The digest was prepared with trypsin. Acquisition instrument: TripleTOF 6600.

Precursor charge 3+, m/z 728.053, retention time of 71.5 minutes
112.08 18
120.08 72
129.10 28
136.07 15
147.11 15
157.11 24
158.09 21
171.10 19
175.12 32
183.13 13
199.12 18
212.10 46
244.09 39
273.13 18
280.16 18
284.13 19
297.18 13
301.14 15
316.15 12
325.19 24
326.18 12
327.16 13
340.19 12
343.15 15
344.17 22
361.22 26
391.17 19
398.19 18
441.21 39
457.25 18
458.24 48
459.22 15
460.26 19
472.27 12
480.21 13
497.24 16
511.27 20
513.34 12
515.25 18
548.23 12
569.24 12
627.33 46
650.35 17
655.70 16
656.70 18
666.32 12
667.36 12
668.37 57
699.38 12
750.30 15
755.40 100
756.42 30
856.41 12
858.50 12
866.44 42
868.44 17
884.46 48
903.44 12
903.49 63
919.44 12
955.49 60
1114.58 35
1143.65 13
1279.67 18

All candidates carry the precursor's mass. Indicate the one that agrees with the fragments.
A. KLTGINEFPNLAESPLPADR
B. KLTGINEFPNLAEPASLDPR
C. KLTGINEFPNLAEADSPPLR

Which one? A, KLTGINEFPNLAESPLPADR.

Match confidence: 99%
Labelled peaks:
y(7)	755.40
immonium F	120.08
b(8)	903.49
y(9)	955.49
y(6)	668.37
y(4)	458.24
y(8)	884.46
int. PN	212.10
y(8)-H2O	866.44
y(4)-NH3	441.21
int. NE	244.09
b(10)	1114.58
y(1)	175.12
b(7)	756.42
y(1)-H2O	157.11
int. PNL	325.19
y(1)-NH3	158.09
y(12)	1279.67
y(6)-NH3++	326.18
b(5)	513.34